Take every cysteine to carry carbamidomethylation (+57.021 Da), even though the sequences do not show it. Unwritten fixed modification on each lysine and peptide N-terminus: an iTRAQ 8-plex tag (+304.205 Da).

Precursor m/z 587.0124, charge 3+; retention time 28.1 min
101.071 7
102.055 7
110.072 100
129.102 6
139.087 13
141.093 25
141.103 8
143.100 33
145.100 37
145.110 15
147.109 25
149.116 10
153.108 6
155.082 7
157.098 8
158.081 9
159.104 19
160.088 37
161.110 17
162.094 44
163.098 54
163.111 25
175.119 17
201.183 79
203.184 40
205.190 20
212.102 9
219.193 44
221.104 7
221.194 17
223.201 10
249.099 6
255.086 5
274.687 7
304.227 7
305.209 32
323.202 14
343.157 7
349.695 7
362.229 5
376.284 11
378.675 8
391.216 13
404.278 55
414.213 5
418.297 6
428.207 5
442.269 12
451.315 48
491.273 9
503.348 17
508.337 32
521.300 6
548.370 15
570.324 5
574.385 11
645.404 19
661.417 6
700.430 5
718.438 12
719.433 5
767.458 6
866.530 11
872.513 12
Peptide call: VVASGPGLEHGK (high)
Chemical formula: C64[13C]14H131N21[15N]2O22
Calculated monoisotopic mass: 1758.0249 Da
Error: -5.4 ppm
Share of listed intensity explained: 34%
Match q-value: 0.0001
From protein: Filamin-B (FLNB, O75369)
Protein's organism: Homo sapiens
Measured neutral mass: 1758.015 Da
Identified fragments:
451.315 → y1
508.337 → y2
645.404 → y3
323.202 → y3 2+
521.300 → y7 2+
404.278 → b1
503.348 → b2
574.385 → b3
661.417 → b4
718.438 → b5
872.513 → b7
700.430 → b5-H2O
376.284 → a1
212.102 → GPG internal
102.055 → imm(E)
110.072 → imm(H)
305.209 → whole tag

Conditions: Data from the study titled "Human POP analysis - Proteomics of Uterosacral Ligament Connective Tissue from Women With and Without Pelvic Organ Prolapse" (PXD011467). Material from Homo sapiens was analysed. Recorded for this sample: material: uterosacral ligament connective tissue. Protease for the digest: trypsin. The data come from Q Exactive.